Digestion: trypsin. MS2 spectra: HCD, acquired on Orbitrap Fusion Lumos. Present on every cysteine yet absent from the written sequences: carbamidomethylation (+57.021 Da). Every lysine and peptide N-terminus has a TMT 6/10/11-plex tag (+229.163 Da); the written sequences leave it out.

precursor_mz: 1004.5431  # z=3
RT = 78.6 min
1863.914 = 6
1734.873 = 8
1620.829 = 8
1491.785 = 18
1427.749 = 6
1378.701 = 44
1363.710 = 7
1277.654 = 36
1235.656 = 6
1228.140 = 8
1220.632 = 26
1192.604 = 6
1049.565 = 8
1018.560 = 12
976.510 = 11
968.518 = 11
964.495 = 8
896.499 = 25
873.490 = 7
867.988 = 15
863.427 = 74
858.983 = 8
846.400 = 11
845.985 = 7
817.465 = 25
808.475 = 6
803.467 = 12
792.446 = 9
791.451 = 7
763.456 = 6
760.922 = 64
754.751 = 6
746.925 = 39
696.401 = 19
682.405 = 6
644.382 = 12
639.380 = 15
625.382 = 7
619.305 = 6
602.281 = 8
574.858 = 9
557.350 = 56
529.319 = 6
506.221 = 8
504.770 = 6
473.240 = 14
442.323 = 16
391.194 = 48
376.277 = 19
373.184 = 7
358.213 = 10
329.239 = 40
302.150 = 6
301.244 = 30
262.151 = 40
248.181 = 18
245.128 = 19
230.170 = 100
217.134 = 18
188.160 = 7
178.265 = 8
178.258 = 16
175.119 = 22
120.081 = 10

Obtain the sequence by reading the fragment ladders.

Converting the precursor at m/z 1004.5431 (3+) to neutral mass gives 3010.607 Da.

y ions, from the C-terminus, starting at water plus a proton (19.018):
y1 175.119: +156.101 = R
y2 262.151: +87.032 = S
y3 391.194: +129.043 = E
y4 506.221: +115.027 = D
y5 619.305: +113.084 = L/I
y7 863.427: +244.122 = possibly F + P, or L/I + M (order not shown)
y8 976.510: +113.083 = L/I
y10 1220.632: +244.122 = possibly F + P, or L/I + M (order not shown)
y11 1277.654: +57.022 = G
y12 1378.701: +101.047 = T
y13 1491.785: +113.084 = L/I
y14 1620.829: +129.044 = E
y15 1734.873: +114.044 = N
y16 1863.914: +129.041 = E
From the last y ion up to MH+: 1147.70 = a gap, left open

b series, N-terminal residue first, counted from a proton (1.007):
b1 329.239: +328.232 = V with the terminal +229.16
b2 442.323: +113.084 = L/I
b3 557.350: +115.027 = D
b4 644.382: +87.032 = S
b5 791.451: +147.069 = F

Between the cleavages of b 791.451 and y 1863.914, by the precursor mass: 357.26 = K(+229.16)

Reading, N- to C-terminus: VLDSFKENELTG[244.122]L[244.122]LDESR (unresolved stretches are given as masses). L = Leu or Ile.

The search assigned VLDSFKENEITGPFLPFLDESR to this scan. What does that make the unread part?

244.122: PF, 244.121 by calculation
244.122: PF, 244.121 by calculation
Total: 3010.606 Da calculated, 3010.607 Da from the precursor.

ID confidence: high, 99%
Ions assigned: 120.081 is imm F, 175.119 is y(1), 217.134 is int. PF-CO, 230.170 is intact tag, 245.128 is int. PF, 262.151 is y(2), 301.244 is a(1), 302.150 is int. GPF, 329.239 is b(1), 358.213 is int. PFL, 373.184 is y(3)-H2O, 391.194 is y(3), 442.323 is b(2), 473.240 is int. PFLD, 506.221 is y(4), 557.350 is b(3), 574.858 is b(6)++, 602.281 is y(5)-NH3, 619.305 is y(5), 639.380 is b(7)++, 644.382 is b(4), 696.401 is b(8)++, 760.922 is b(9)++, 763.456 is a(5), 791.451 is b(5), 817.465 is b(10)++, 846.400 is y(7)-NH3, 858.983 is b(11)-H2O++, 863.427 is y(7), 867.988 is b(11)++, 896.499 is b(12)++, 976.510 is y(8), 1018.560 is b(14)++, 1220.632 is y(10), 1228.140 is y(19)++, 1277.654 is y(11), 1378.701 is y(12), 1491.785 is y(13), 1620.829 is y(14), 1734.873 is y(15), 1863.914 is y(16)